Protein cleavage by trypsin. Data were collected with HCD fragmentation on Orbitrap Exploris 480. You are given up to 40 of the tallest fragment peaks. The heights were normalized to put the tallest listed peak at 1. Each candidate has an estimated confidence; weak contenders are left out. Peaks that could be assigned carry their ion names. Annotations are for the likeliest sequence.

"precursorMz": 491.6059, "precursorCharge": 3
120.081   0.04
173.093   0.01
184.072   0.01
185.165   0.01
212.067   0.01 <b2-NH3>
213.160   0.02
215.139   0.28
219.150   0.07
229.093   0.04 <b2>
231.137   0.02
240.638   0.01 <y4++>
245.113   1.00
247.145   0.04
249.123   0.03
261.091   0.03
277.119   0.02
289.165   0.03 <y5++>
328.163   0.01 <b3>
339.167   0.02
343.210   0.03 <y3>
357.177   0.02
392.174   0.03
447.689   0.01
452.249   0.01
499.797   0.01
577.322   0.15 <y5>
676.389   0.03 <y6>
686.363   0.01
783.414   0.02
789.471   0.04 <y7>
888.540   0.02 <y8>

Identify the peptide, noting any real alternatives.
NNVEQVLVPHPAR (99%)

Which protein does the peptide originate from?
S-layer homology domain-containing protein (SAMN02745218_02866, A0A1M5DMD2, Desulfofundulus australicus), residues 636 to 648.

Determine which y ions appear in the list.
y3, y4, y5, y6, y7 and y8.

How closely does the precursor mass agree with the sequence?
The mass error is +4.3 ppm, as the calculated m/z is 491.6038.